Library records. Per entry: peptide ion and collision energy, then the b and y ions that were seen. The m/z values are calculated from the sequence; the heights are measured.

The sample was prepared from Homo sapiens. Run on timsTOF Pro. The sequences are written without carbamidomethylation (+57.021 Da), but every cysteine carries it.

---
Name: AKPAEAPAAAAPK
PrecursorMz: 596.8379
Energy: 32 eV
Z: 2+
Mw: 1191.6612
MZ: [993.536, 896.484, 878.473, 825.446, 736.399, 696.404, 625.367, 568.309, 497.272, 457.277, 244.166, 200.139]
y: [30, 69, 50, 98, 56, 100, 99, 39, 100, 67, 69, 74]
ion: ["y11", "y10", "b10", "y9", "b8", "y8", "y7", "b6", "b5", "y5", "y2", "b2"]

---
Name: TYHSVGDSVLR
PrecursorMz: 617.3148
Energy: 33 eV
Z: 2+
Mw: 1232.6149
MZ: [1132.575, 969.511, 946.427, 832.452, 760.326, 745.420, 646.352, 589.330, 489.209, 474.303, 402.177]
y: [31, 46, 16, 33, 33, 100, 56, 32, 23, 46, 67]
ion: ["y10", "y9", "b9", "y8", "b7", "y7", "y6", "y5", "b4", "y4", "b3"]

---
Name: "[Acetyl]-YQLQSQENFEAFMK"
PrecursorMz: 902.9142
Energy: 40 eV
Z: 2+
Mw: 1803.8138
MZ: [1358.604, 1230.546, 1180.527, 1033.458, 1015.455, 919.416, 886.413, 662.314, 625.301, 575.282, 496.259, 447.224, 425.222, 334.140, 278.153]
y: [53, 36, 49, 67, 47, 62, 66, 46, 42, 46, 60, 66, 59, 100, 59]
ion: ["y11", "y10", "b9", "b8", "y8", "b7", "y7", "b5", "y5", "b4", "y4", "b3", "y3", "b2", "y2"]

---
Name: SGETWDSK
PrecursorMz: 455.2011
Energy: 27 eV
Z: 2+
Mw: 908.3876
MZ: [822.363, 765.341, 636.299, 535.251, 349.172, 274.103, 234.145]
y: [88, 100, 96, 60, 78, 50, 49]
ion: ["y7", "y6", "y5", "y4", "y3", "b3", "y2"]

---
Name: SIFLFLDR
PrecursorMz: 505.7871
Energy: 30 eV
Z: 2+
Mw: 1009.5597
MZ: [810.451, 663.382, 550.298, 403.230, 348.192]
y: [85, 87, 100, 59, 67]
ion: ["y6", "y5", "y4", "y3", "b3"]

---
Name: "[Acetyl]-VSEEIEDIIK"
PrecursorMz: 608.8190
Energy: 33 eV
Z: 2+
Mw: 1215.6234
MZ: [988.520, 859.477, 844.357, 730.435, 729.330, 617.350, 600.288, 487.203, 358.161, 260.197, 229.118]
y: [79, 76, 31, 40, 26, 54, 39, 100, 55, 55, 54]
ion: ["y8", "y7", "b7", "y6", "b6", "y5", "b5", "b4", "b3", "y2", "b2"]

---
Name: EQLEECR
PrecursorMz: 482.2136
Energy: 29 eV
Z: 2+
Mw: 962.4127
MZ: [834.377, 706.319, 593.235, 464.192, 335.150]
y: [93, 100, 49, 50, 67]
ion: ["y6", "y5", "y4", "y3", "y2"]

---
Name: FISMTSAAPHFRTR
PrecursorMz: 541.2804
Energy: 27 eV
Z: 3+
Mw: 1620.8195
MZ: [884.485, 813.448, 809.386, 738.349, 522.253, 478.265, 442.746, 407.228]
y: [9, 24, 32, 100, 31, 35, 56, 64]
ion: ["y7", "y6", "b8", "b7", "b10++", "y8++", "y7++", "y6++"]

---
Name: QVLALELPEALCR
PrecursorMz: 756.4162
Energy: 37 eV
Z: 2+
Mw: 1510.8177
MZ: [1284.698, 1171.614, 1100.577, 987.493, 858.450, 745.366, 654.382, 519.271, 412.255, 341.218]
y: [63, 33, 75, 89, 100, 92, 79, 64, 47, 95]
ion: ["y11", "y10", "y9", "y8", "y7", "y6", "b6", "y4", "b4", "b3"]

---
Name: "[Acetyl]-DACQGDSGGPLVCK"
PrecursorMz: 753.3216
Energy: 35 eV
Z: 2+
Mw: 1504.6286
MZ: [1277.561, 1199.500, 1117.531, 989.472, 987.347, 932.451, 890.294, 817.424, 776.252, 730.392, 689.220, 673.370, 616.349, 574.193, 517.171, 389.113, 307.143]
y: [90, 49, 8, 57, 41, 55, 49, 17, 42, 68, 78, 100, 94, 72, 76, 87, 81]
ion: ["y12", "b12", "y11", "y10", "b10", "y9", "b9", "y8", "b7", "y7", "b6", "y6", "y5", "b5", "b4", "b3", "y2"]

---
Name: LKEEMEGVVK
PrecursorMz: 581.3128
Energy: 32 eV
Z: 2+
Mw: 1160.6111
MZ: [1048.534, 1015.513, 920.439, 916.444, 791.397, 662.354, 631.312, 371.229, 246.181]
y: [28, 44, 71, 64, 50, 75, 67, 53, 100]
ion: ["y9", "b9", "y8", "b8", "y7", "y6", "b5", "b3", "y2"]